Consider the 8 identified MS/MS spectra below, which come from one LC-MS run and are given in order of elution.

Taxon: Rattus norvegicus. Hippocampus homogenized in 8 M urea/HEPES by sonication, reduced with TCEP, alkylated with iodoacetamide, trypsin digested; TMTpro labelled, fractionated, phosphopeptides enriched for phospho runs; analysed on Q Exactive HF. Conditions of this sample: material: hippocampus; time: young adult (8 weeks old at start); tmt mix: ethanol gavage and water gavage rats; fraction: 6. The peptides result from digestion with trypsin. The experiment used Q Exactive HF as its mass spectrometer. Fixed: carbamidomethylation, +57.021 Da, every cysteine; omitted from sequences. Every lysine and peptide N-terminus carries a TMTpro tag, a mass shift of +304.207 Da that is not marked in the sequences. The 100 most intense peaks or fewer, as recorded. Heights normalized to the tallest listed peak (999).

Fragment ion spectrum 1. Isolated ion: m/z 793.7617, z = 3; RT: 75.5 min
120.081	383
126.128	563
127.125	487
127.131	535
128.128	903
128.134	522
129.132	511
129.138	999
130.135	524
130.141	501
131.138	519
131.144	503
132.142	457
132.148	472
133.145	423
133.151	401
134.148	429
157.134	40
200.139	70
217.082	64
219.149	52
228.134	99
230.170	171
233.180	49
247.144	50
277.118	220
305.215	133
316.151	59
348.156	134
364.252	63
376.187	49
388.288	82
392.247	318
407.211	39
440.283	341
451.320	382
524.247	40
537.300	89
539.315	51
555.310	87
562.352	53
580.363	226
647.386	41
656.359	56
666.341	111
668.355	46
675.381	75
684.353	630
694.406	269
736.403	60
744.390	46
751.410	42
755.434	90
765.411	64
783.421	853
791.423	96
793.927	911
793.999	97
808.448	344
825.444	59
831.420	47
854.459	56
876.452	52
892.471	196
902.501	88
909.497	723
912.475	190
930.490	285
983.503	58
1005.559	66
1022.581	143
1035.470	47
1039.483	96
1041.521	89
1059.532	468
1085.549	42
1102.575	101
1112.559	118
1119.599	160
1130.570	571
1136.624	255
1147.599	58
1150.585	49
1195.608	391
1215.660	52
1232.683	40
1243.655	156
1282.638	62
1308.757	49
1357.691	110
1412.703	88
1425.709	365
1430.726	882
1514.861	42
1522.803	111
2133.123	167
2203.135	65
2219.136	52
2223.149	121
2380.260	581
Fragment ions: 120.08 = Imm-F; 126.13 = tag reporter; 127.13 = tag reporter; 127.13 = tag reporter; 128.13 = tag reporter; 128.13 = tag reporter; 129.13 = tag reporter; 129.14 = tag reporter; 130.14 = tag reporter; 130.14 = tag reporter; 131.14 = tag reporter; 131.14 = tag reporter; 132.14 = tag reporter; 132.15 = tag reporter; 133.15 = tag reporter; 133.15 = tag reporter; 134.15 = tag reporter; 200.14 = internal IN-28; 217.08 = internal SE; 219.15 = internal VF-28; 228.13 = internal IN; 247.14 = internal VF; 277.12 = internal FE; 305.22 = tag ion; 316.15 = internal SEV; 348.16 = internal FEA; 376.19 = internal EVF; 440.28 = a1; 451.32 = y1; 537.30 = b2-18; 555.31 = b2; 562.35 = y2-18; 580.36 = y2; 656.36 = a3; 666.34 = b3-18; 684.35 = b3; 694.41 = y3; 765.41 = b4-18; 783.42 = b4; 791.42 = y4-17; 808.45 = y4; 892.47 = y5-17; 902.50 = a5; 909.50 = y5; 912.48 = b5-18; 930.49 = b5; 1005.56 = y6-17; 1022.58 = y6; 1041.52 = b6-18; 1059.53 = b6; 1102.58 = a7; 1112.56 = b7-18; 1119.60 = y7-17; 1130.57 = b7; 1136.62 = y7; 1215.66 = a8; 1232.68 = y8-17; 1243.66 = b8; 1357.69 = b9
Call: YSEVFEAINITNNEK
Estimated confidence: 98%
Other possibilities: none found
Precursor mass error: +0.7 ppm
Intensity explained: 75%
Bonds covered: 13 of 14
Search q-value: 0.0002
Measured neutral mass: 2378.263 Da

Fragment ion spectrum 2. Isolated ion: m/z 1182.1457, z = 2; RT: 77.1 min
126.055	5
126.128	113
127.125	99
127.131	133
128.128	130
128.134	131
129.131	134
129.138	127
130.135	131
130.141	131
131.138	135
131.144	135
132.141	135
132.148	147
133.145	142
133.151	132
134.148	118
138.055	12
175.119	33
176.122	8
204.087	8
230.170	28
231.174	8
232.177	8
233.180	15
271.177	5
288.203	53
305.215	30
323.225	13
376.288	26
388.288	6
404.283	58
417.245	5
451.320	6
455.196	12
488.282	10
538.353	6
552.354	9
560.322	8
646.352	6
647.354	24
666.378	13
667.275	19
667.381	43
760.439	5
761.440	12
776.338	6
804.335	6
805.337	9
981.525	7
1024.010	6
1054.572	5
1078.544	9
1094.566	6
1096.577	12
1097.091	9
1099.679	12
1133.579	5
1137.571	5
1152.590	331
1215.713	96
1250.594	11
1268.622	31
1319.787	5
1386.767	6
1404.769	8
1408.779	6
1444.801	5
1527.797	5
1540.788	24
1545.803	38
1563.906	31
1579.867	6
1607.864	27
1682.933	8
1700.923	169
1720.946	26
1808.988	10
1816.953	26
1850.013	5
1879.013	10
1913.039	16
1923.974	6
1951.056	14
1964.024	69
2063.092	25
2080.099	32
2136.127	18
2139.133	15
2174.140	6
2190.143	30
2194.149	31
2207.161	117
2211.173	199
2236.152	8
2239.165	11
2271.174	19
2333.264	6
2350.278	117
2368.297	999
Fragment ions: 126.13 = tag reporter; 127.13 = tag reporter; 127.13 = tag reporter; 128.13 = tag reporter; 128.13 = tag reporter; 129.13 = tag reporter; 129.14 = tag reporter; 130.14 = tag reporter; 130.14 = tag reporter; 131.14 = tag reporter; 131.14 = tag reporter; 132.14 = tag reporter; 132.15 = tag reporter; 133.15 = tag reporter; 133.15 = tag reporter; 134.15 = tag reporter; 175.12 = y1; 176.12 = y1 iso1; 271.18 = y2-17; 288.20 = y2; 305.22 = tag ion; 376.29 = a1; 404.28 = b1; 417.25 = y3; 488.28 = y4; 646.35 = y6; 666.38 = b3; 1700.92 = b10-17
Call: VFDKDGNGYISAAELR
Estimated confidence: 90%
Other possibilities: none found
Precursor mass error: -0.4 ppm
Intensity explained: 47%
Bonds covered: 7 of 15
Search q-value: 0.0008
Measured neutral mass: 2362.277 Da

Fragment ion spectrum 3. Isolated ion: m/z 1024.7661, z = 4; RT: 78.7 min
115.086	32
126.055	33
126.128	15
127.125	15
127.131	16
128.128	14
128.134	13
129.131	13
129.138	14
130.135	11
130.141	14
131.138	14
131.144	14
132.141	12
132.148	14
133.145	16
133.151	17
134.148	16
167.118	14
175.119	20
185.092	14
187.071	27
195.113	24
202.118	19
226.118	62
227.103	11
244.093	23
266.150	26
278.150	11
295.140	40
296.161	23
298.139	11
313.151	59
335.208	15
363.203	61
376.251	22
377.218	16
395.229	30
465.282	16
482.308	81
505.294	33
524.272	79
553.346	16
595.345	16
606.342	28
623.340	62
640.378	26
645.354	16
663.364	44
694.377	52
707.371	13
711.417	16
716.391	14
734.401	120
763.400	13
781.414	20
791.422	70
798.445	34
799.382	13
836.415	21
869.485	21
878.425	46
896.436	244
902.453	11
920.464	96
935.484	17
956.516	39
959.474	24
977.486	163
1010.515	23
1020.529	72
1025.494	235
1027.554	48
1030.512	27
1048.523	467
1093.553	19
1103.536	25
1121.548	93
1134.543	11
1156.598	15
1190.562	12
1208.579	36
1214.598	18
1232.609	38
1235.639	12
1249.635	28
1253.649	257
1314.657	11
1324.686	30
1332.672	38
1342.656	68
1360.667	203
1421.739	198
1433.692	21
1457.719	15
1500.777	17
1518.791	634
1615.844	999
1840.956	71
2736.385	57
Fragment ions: 126.13 = tag reporter; 127.13 = tag reporter; 127.13 = tag reporter; 128.13 = tag reporter; 128.13 = tag reporter; 129.13 = tag reporter; 129.14 = tag reporter; 130.14 = tag reporter; 130.14 = tag reporter; 131.14 = tag reporter; 131.14 = tag reporter; 132.14 = tag reporter; 132.15 = tag reporter; 133.15 = tag reporter; 133.15 = tag reporter; 134.15 = tag reporter; 167.12 = internal PP-28; 175.12 = y1; 185.09 = internal PS; 187.07 = internal GE; 195.11 = internal PP; 226.12 = internal QP; 227.10 = internal PE; 244.09 = internal GEG; 266.15 = internal PPA; 278.15 = internal PPT-18; 295.14 = internal PSQ-18; 296.16 = internal PPT; 298.14 = internal APE; 313.15 = internal PSQ; 363.20 = internal PPPA; 376.25 = b1; 395.23 = internal PPTV; 465.28 = y4-17; 482.31 = y4; 505.29 = b2; 524.27 = internal PPTVE; 553.35 = y5; 606.34 = b3; 623.34 = internal PPTVEV; 640.38 = y6; 645.35 = b4-18; 663.36 = b4; 711.42 = y7; 716.39 = b5-18; 734.40 = b5; 781.41 = y8-17; 791.42 = b6; 798.45 = y8; 869.49 = y9; 902.45 = b7-18; 920.46 = b7; 956.52 = y10; 959.47 = b8-18; 977.49 = b8; 1020.53 = a9; 1027.55 = y11; 1030.51 = b9-18; 1048.52 = b9; 1156.60 = y12; 1214.60 = b11-18; 1232.61 = b11; 1235.64 = y13-18; 1253.65 = y13; 1324.69 = y14; 1332.67 = a12; 1342.66 = b12-18; 1360.67 = b12; 1421.74 = y15; 1457.72 = b13; 1500.78 = y16-18; 1518.79 = y16; 1615.84 = y17; 1840.96 = y19; 2736.39 = y28
Call: AETGAGEGAPSQPPTVEVASDPQPPPAPEASASASAPPLR
Estimated confidence: 99%
Other possibilities: none found
Precursor mass error: -0.1 ppm
Intensity explained: 83%
Bonds covered: 28 of 39
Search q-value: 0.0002
Source protein: Synaptic vesicle membrane protein VAT-1 homolog (Vat1, Q3MIE4)
Measured neutral mass: 4095.035 Da

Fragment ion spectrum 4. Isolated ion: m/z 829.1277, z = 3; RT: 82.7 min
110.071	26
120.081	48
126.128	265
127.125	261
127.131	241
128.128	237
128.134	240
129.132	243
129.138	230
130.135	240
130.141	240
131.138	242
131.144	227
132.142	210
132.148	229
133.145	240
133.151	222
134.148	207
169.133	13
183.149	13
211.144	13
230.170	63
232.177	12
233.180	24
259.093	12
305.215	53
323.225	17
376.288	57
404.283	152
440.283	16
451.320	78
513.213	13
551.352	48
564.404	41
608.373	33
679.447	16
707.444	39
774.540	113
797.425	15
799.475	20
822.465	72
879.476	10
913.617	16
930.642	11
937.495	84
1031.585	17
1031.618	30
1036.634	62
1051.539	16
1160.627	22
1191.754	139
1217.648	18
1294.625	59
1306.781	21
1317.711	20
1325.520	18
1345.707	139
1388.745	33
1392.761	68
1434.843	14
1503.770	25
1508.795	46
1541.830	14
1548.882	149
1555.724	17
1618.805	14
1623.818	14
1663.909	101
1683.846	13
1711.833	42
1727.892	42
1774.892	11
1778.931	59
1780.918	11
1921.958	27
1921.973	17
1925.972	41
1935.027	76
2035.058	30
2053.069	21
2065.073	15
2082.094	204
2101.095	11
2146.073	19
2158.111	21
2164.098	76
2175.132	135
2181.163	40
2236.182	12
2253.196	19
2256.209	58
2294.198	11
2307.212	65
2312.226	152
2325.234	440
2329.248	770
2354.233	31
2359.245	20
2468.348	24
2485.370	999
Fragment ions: 120.08 = Imm-F; 126.13 = tag reporter; 127.13 = tag reporter; 127.13 = tag reporter; 128.13 = tag reporter; 128.13 = tag reporter; 129.13 = tag reporter; 129.14 = tag reporter; 130.14 = tag reporter; 130.14 = tag reporter; 131.14 = tag reporter; 131.14 = tag reporter; 132.14 = tag reporter; 132.15 = tag reporter; 133.15 = tag reporter; 133.15 = tag reporter; 134.15 = tag reporter; 305.22 = tag ion; 376.29 = a1; 404.28 = b1; 451.32 = y1; 551.35 = b2; 564.40 = y2; 608.37 = b3; 679.45 = a4; 707.44 = b4; 774.54 = y4; 822.47 = b5; 913.62 = y5-17; 930.64 = y5; 937.50 = b6; 1051.54 = b7; 1191.75 = y7; 1294.63 = b9; 1306.78 = y8; 1434.84 = y9; 1548.88 = y10; 1555.72 = b11; 1663.91 = y11; 1683.85 = a12; 1711.83 = b12; 1778.93 = y12; 1921.97 = b14; 1935.03 = y14; 2035.06 = b15; 2065.07 = y15-17; 2082.09 = y15; 2485.37 = parent
Call: VFGVDDNQDFNRPIIK
Estimated confidence: 99%
Other possibilities: none found
Precursor mass error: -0.4 ppm
Intensity explained: 70%
Bonds covered: 13 of 15
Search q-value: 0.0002
Measured neutral mass: 2484.361 Da

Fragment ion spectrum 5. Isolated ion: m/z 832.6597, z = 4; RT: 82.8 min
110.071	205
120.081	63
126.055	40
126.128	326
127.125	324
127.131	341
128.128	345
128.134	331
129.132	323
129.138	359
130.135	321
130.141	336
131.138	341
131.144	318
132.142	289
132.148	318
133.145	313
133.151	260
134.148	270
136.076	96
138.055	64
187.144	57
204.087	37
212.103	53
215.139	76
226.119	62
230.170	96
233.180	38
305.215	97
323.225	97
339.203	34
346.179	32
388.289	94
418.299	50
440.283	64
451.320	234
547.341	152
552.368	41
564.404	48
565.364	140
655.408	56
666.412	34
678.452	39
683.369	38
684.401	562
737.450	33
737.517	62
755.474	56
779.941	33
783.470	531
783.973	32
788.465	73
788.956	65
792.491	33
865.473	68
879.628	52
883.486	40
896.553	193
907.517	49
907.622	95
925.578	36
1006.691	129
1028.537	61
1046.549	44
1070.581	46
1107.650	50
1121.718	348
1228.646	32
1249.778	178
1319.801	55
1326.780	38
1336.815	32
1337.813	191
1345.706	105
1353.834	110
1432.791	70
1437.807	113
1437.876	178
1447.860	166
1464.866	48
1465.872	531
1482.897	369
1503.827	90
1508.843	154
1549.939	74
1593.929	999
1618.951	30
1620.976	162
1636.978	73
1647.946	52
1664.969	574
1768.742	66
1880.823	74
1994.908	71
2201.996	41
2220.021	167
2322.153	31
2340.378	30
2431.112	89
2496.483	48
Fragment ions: 126.13 = tag reporter; 127.13 = tag reporter; 127.13 = tag reporter; 128.13 = tag reporter; 128.13 = tag reporter; 129.13 = tag reporter; 129.14 = tag reporter; 130.14 = tag reporter; 130.14 = tag reporter; 131.14 = tag reporter; 131.14 = tag reporter; 132.14 = tag reporter; 132.15 = tag reporter; 133.15 = tag reporter; 133.15 = tag reporter; 134.15 = tag reporter; 136.08 = Imm-Y; 305.22 = tag ion; 440.28 = a1; 451.32 = y1; 565.36 = y2; 678.45 = y3; 683.37 = b3; 792.49 = y4; 865.47 = b5-18; 883.49 = b5; 907.52 = y5; 1028.54 = b6-18; 1046.55 = b6; 1070.58 = y6; 1228.65 = y8; 1345.71 = b9
Call: YTNLSYIGEGAYGM(ox)VCSAYDNLNK
Estimated confidence: 90%
Other possibilities: none found
Precursor mass error: +0.4 ppm
Intensity explained: 42%
Bonds covered: 11 of 23
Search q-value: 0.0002
Source protein: Mitogen-activated protein kinase 1 (Mapk1, P63086)
Measured neutral mass: 3326.610 Da

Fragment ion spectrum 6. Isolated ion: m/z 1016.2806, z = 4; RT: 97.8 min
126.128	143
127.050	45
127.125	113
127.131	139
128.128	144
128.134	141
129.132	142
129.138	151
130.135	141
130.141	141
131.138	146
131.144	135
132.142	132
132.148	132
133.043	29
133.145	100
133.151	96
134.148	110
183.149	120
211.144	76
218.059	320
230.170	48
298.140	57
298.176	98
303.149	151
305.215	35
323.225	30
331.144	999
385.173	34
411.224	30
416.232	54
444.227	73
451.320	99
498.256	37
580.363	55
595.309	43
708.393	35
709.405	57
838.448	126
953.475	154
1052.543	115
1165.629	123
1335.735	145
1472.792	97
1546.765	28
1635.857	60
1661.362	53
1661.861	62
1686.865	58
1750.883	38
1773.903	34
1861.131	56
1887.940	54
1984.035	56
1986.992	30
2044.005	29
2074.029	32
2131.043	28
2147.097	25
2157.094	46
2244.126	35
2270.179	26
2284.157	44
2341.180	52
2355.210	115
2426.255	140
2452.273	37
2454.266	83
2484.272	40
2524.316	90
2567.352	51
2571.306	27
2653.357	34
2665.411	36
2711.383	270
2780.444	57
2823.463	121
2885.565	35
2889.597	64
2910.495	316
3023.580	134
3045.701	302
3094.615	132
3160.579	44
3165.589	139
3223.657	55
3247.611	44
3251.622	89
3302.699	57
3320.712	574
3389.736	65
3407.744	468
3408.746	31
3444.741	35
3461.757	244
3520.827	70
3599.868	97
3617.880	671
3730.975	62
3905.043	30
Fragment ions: 126.13 = tag reporter; 127.13 = tag reporter; 127.13 = tag reporter; 128.13 = tag reporter; 128.13 = tag reporter; 129.13 = tag reporter; 129.14 = tag reporter; 130.14 = tag reporter; 130.14 = tag reporter; 131.14 = tag reporter; 131.14 = tag reporter; 132.14 = tag reporter; 132.15 = tag reporter; 133.04 = Imm-C(cam); 133.15 = tag reporter; 133.15 = tag reporter; 134.15 = tag reporter; 305.22 = tag ion; 451.32 = y1; 580.36 = y2; 709.41 = y3; 838.45 = y4; 953.48 = y5; 1052.54 = y6; 1165.63 = y7; 1335.74 = y9; 1472.79 = y10; 1635.86 = y11; 1750.88 = y12; 1887.94 = y13
Call: CGLLPISPEALSLGEVAYHDYHGILVDEEEK
Estimated confidence: 90%
Other possibilities: none found
Precursor mass error: -0.5 ppm
Intensity explained: 30%
Bonds covered: 12 of 30
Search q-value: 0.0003
Source protein: Alpha-adducin (Add1, Q63028)
Measured neutral mass: 4061.093 Da

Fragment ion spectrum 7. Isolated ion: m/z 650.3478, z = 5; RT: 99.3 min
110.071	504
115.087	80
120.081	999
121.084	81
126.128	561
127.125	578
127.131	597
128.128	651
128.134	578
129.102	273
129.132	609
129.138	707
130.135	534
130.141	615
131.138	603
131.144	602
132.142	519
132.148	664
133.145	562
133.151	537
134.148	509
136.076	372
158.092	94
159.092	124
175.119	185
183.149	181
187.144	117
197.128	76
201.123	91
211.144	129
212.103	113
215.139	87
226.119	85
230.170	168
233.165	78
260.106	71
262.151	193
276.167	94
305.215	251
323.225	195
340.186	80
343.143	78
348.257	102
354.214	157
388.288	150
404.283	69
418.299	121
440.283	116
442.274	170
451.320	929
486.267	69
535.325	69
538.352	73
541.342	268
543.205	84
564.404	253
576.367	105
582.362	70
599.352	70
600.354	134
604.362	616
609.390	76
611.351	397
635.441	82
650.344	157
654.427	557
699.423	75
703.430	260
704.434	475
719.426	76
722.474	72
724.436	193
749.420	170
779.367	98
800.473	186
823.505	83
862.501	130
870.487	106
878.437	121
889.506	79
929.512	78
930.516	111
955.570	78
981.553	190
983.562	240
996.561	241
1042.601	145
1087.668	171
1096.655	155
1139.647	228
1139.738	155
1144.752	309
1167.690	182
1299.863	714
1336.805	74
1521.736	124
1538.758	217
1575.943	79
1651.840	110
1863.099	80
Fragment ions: 110.07 = Imm-H; 120.08 = Imm-F; 121.08 = Imm-F iso1; 126.13 = tag reporter; 127.13 = tag reporter; 127.13 = tag reporter; 128.13 = tag reporter; 128.13 = tag reporter; 129.13 = tag reporter; 129.14 = tag reporter; 130.14 = tag reporter; 130.14 = tag reporter; 131.14 = tag reporter; 131.14 = tag reporter; 132.14 = tag reporter; 132.15 = tag reporter; 133.15 = tag reporter; 133.15 = tag reporter; 134.15 = tag reporter; 305.22 = tag ion; 343.14 = internal PMN; 442.27 = b1; 451.32 = y1; 541.34 = b2; 543.21 = internal PNTDD; 611.35 = y2; 650.34 = parent^5+; 654.43 = b3; 724.44 = y3; 823.51 = y4; 996.56 = b6; 1521.74 = b11-17; 1538.76 = b11; 1651.84 = b12
Call: HVIPMNPNTDDLFNAVGDGIVLCK
Estimated confidence: 90%
Other possibilities: none found
Precursor mass error: -0.0 ppm
Intensity explained: 60%
Bonds covered: 10 of 23
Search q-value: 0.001
Source protein: Lymphocyte cytosolic protein 1 (Lcp1, A0A8I6G984)
Measured neutral mass: 3246.703 Da

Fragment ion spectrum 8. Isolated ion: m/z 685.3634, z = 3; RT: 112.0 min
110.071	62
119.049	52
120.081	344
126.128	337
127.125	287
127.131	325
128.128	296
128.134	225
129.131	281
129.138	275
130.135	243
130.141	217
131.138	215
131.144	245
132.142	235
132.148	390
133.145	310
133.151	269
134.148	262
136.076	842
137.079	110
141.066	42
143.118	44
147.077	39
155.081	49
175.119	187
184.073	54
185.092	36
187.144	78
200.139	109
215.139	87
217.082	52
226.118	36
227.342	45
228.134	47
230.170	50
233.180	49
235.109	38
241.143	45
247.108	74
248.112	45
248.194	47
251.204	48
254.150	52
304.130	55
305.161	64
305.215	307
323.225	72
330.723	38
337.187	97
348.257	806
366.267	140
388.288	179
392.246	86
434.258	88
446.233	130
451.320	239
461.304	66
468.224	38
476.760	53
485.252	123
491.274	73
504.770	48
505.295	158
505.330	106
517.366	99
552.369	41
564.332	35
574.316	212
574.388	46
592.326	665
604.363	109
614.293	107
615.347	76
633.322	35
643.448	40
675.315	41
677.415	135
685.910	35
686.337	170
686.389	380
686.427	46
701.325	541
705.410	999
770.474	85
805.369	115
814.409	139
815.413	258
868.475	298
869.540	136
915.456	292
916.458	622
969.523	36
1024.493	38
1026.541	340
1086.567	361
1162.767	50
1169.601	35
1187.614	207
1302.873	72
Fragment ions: 120.08 = Imm-F; 126.13 = tag reporter; 127.13 = tag reporter; 127.13 = tag reporter; 128.13 = tag reporter; 128.13 = tag reporter; 129.13 = tag reporter; 129.14 = tag reporter; 130.14 = tag reporter; 130.14 = tag reporter; 131.14 = tag reporter; 131.14 = tag reporter; 132.14 = tag reporter; 132.15 = tag reporter; 133.15 = tag reporter; 133.15 = tag reporter; 134.15 = tag reporter; 136.08 = Imm-Y; 137.08 = Imm-Y iso1; 175.12 = y1; 187.14 = internal IT-28; 215.14 = internal IT; 217.08 = internal SE; 305.16 = y2-17; 305.22 = tag ion; 434.26 = b1; 468.22 = y3-17; 485.25 = y3; 505.30 = b2; 564.33 = a3; 574.32 = b3-18; 592.33 = b3; 614.29 = y4; 677.42 = a4; 701.33 = y5; 705.41 = b4; 814.41 = y6; 868.48 = b5; 915.46 = y7; 969.52 = b6; 1026.54 = b7
Call: EASIYTGITLSEYFR
Estimated confidence: 99%
Other possibilities: none found
Precursor mass error: -0.4 ppm
Intensity explained: 63%
Bonds covered: 13 of 14
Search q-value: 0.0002
Source protein: V-type proton ATPase catalytic subunit A (Atp6v1a, A0A1W2Q641)
Measured neutral mass: 2053.068 Da